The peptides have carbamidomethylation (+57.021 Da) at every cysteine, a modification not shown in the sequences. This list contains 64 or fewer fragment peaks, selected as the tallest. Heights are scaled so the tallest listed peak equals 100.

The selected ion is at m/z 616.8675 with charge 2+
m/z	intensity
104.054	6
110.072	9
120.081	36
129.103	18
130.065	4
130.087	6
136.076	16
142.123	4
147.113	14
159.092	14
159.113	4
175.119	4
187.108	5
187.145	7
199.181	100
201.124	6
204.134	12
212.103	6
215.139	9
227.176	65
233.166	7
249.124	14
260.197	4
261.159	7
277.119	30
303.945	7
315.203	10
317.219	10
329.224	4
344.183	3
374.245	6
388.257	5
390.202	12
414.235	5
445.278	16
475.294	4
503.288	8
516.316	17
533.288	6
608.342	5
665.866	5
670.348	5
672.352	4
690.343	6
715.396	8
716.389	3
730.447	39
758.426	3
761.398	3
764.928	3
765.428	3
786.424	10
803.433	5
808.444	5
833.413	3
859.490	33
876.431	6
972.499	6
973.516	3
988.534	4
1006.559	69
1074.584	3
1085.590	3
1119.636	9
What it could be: {"ILFEITAGALGK": "confident, 99%"}
Calculated monoisotopic mass: 1231.7176 Da
Cleavages seen: 10 of 11
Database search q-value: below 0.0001
Source protein: Charged multivesicular body protein 3 (Chmp3, Q9CQ10)
Protein positions: 168-179
Measured neutral mass: 1231.720 Da
Interpreted peaks: 199.18 [a2], 1006.56 [y10], 227.18 [b2], 730.45 [y8], 120.08 [imm F], 859.49 [y9], 277.12 [internal-FE], 129.10 [y1-H2O], 516.32 [y6], 445.28 [y5], 147.11 [y1], 249.12 [internal-FE-CO], 204.13 [y2], 390.20 [internal-LFE], 317.22 [y3], 1119.64 [y11], 215.14 [internal-IT], 503.29 [b4], 233.17 [internal-LF-CO], 187.15 [internal-IT-CO], 261.16 [internal-LF], 374.25 [b3], 130.09 [y1-NH3], 388.26 [y4], 187.11 [y2-NH3], 475.29 [a4], 344.18 [internal-EIT]

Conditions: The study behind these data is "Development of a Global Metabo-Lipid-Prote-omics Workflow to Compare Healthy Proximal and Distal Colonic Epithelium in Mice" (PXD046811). Source species: Mus musculus. Conditions of this sample: genotype: wild type; health: healthy. The proteins were cleaved with trypsin. Spectra were acquired by HCD fragmentation; the instrument was Q Exactive HF-X.